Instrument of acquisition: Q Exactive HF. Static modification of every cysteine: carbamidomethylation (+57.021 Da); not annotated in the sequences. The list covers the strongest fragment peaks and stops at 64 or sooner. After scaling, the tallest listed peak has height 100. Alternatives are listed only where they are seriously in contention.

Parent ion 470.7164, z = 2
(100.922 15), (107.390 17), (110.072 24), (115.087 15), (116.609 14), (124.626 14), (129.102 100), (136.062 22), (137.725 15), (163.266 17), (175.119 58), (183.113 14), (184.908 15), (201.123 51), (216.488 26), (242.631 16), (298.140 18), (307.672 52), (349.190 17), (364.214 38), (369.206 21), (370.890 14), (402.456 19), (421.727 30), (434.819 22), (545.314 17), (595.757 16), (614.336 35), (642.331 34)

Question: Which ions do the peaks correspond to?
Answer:
y1 175.12
y4 545.31
y5-H3PO4 614.34
y5-H3PO4²⁺ 307.67
y6-H3PO4²⁺ 364.21
b3-H3PO4 298.14
a2 201.12
prec-H3PO4²⁺ 421.73

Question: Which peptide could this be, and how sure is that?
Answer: DIS(+79.97)QNKR
Posterior probability: 99%